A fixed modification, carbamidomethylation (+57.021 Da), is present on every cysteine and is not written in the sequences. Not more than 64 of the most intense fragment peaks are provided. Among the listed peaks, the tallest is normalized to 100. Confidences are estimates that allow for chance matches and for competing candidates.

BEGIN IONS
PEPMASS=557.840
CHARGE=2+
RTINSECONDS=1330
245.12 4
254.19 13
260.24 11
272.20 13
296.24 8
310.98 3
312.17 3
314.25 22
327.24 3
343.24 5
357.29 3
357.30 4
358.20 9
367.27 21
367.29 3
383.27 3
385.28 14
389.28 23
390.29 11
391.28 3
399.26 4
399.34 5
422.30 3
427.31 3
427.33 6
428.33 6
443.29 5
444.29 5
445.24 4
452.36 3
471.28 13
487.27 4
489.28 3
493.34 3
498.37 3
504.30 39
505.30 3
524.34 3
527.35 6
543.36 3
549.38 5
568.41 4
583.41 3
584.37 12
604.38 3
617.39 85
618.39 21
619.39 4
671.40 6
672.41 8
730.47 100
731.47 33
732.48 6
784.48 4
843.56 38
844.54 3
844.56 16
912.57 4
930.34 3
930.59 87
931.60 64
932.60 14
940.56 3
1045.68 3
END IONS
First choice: ALSLIIDELK, probability 99%
Molecular formula: C51H91N11O16; Protein match: Vacuolar protein sorting-associated protein 41 (VPS41, P38959); Measured neutral mass: 1113.665 Da
Matched peaks: y6 730.47, y8 930.59, y5 617.39, y8 M+1 931.60, y4 504.30, y7 843.56, y6 M+1 731.47, y3 389.28, y5 M+1 618.39, b4-H2O 367.27, b4 385.28, b3-H2O 254.19, b3 272.20, y2 260.24, a4 357.30, y4-NH3 487.27, y8-H2O 912.57, y7 M+1 844.54, y4 M+1 505.30, y7 2+ 422.30, b5 498.37, a9 940.56, a6 583.41

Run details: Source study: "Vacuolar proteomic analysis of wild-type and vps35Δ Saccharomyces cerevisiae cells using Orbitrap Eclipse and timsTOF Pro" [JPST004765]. The sample material stems from Saccharomyces cerevisiae. Recorded for this sample: strain: BY4741; material: isolated vacuoles; genotype: wild type; time: stationary phase. Peptides were produced with trypsin as the protease. Fragment tolerance: 0.5 m/z.